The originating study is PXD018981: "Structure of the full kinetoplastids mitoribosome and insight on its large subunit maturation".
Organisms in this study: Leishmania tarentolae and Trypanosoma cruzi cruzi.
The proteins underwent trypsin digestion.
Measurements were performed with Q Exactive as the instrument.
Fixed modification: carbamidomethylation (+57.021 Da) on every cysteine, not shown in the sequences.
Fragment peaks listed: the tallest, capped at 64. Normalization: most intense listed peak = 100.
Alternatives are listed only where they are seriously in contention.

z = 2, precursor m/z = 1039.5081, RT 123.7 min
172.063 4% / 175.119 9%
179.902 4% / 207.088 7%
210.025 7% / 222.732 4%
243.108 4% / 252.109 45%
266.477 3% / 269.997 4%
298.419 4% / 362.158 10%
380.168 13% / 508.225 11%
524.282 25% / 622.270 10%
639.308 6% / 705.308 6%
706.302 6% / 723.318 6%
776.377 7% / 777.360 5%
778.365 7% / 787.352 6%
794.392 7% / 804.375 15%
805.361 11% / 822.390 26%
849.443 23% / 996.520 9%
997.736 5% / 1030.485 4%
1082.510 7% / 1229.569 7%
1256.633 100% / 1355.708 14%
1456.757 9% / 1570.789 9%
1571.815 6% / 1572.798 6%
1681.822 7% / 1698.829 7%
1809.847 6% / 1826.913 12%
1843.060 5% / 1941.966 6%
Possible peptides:
1) HNQQNTVPYFPLDTFTR - firm
Elemental formula: C94H136N26O28 | Theoretical neutral mass: 2077.0017 Da | Intensity explained: 81% | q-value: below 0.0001 | Protein's organism: Leishmania tarentolae
Identified fragments: 175.12 y1 | 524.28 y4 | 639.31 y5 | 849.44 y7 | 996.52 y8 | 1256.63 y10 | 1355.71 y11 | 1456.76 y12 | 1570.79 y13 | 1698.83 y14 | 1826.91 y15 | 252.11 b2 | 380.17 b3 | 508.23 b4 | 622.27 b5 | 723.32 b6 | 822.39 b7 | 1082.51 b9 | 1229.57 b10 | 1681.82 y14-17 | 362.16 b3-18 | 705.31 b6-18 | 706.30 b6-17 | 804.38 b7-18 | 805.36 b7-17 | 794.39 a7 | 1030.49 precursor-18(2+) | 243.11 NQ internal